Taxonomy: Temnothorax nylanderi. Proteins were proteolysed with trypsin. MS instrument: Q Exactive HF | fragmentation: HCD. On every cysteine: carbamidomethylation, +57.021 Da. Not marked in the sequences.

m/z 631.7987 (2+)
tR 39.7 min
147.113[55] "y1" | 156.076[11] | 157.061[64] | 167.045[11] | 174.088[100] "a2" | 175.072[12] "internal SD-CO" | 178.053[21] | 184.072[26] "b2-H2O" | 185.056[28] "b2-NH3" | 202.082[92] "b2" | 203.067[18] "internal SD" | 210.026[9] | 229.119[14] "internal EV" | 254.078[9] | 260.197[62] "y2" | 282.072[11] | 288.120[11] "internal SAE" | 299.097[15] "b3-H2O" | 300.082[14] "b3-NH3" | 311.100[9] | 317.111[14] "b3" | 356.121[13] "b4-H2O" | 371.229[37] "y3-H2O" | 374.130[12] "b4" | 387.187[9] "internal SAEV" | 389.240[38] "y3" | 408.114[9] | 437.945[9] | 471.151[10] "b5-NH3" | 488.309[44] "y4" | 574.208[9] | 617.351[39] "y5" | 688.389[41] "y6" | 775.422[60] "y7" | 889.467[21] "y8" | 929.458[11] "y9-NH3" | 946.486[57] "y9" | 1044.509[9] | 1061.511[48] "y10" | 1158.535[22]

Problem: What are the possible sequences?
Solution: NSDGNSAEVELK - very strong

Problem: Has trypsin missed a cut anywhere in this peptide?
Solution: The peptide contains none.

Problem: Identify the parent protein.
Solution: Apolipophorins (LOC112453878, A0A6J1PMU0, Temnothorax curvispinosus), residues 1613 to 1624 (shared; other genes: 1).